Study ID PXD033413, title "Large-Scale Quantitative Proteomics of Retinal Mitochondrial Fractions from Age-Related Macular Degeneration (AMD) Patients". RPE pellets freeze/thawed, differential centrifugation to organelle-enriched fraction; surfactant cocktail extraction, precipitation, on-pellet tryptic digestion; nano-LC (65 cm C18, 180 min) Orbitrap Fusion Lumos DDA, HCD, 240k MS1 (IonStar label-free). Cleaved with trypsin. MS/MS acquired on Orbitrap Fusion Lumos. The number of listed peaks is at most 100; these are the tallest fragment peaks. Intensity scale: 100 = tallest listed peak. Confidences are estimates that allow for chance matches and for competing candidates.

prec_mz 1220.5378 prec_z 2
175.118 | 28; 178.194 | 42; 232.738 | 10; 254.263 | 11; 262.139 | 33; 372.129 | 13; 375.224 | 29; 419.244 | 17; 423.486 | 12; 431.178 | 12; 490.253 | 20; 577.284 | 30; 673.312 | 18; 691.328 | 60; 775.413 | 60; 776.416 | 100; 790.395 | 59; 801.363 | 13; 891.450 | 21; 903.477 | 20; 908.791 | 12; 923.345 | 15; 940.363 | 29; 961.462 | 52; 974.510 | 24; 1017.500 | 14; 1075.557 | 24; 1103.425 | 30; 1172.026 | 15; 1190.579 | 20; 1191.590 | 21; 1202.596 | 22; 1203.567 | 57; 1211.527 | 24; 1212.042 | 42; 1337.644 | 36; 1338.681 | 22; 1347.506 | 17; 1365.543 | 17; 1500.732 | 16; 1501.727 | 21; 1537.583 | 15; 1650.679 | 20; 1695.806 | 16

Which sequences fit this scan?
EMEQNNGHYFDTAIVNSDLDK 0.99

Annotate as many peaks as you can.
y2 262.14, b3-H2O 372.13, y3 375.22, SDLD internal 431.18, y4 490.25, y5 577.28, y6-H2O 673.31, y6 691.33, y7 790.40, y8 903.48, b8-NH3 923.35, b8 940.36, y9 974.51, y10 1075.56, b9 1103.43, y11 1190.58, y11 13C 1191.59, p-H2O^2 1211.53, p-NH3^2 1212.04, y12 1337.64, b11-H2O 1347.51, b11 1365.54, y13 1500.73, y13 13C 1501.73, b13 1537.58, b14 1650.68

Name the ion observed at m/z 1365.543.
m/z 1365.543 = b11; the first 11 residues (EMEQNNGHYFD), charge 1+.

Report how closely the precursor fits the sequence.
Theory gives m/z 1220.5397; the error is then -1.6 ppm.

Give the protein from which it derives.
Protein PALS1 (PALS1, Q8N3R9), residues 630 to 650.